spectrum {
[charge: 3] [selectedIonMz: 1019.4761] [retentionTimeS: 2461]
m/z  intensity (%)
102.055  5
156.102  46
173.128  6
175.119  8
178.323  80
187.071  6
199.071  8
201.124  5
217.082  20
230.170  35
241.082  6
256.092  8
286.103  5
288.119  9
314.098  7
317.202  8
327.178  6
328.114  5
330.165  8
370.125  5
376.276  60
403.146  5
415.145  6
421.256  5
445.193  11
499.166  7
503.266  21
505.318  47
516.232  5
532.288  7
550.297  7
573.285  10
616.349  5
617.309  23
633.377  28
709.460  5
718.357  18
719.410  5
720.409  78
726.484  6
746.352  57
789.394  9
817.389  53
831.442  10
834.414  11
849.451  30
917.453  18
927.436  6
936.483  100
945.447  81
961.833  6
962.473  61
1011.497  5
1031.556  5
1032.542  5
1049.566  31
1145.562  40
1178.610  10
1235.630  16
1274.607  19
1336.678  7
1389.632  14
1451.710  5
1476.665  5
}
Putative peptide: [+229.1629]-SGENEAQK[+72.0211]EDSEDTGELSESQEK[+229.1629]
P(correct): 0.75
Alternative assignments: anything else (0.25)
Neutral mass: 3055.406 Da
Marked peaks:
y1	376.276
y2	505.318
y3	633.377
y4	720.409
y5	849.451
y6	936.483
y7	1049.566
y8	1178.610
y9	1235.630
y10	1336.678
y11	1451.710
b1	317.202
b3	503.266
b4	617.309
b5	746.352
b6	817.389
b7	945.447
b8	1145.562
b8(2+)	573.285
b9	1274.607
b10	1389.632
b11	1476.665
y3-NH3	616.349
y5-H2O	831.442
y7-H2O	1031.556
y7-NH3	1032.542
b7-H2O	927.436
a5	718.357
a6	789.394
a7	917.453
internal LS-CO	173.128
internal GE	187.071
internal SE-H2O	199.071
internal LS	201.124
internal SE	217.082
internal TGE	288.119
internal K[+72.0211]E	330.165
internal EDTG	403.146
internal K[+72.0211]ED	445.193
Imm-E	102.055
intact tag	230.170

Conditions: Sampled organism(s): Mus musculus. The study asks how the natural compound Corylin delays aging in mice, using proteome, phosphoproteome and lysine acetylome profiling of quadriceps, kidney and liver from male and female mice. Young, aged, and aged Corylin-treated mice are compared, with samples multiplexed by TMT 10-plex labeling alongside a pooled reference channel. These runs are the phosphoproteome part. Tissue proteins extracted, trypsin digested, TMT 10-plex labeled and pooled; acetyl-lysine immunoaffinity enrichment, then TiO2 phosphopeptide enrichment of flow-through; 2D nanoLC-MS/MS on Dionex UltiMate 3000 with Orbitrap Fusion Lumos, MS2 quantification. Sample details: strain: C57BL/6J; material: quadriceps muscle; extract: TiO2 phosphopeptide enrichment (acetyl-lysine flow-through); sex: male; mixed groups: young, aged, aged + Corylin, pooled reference. Proteins were proteolysed with trypsin. Instrument of acquisition: Orbitrap Fusion Lumos.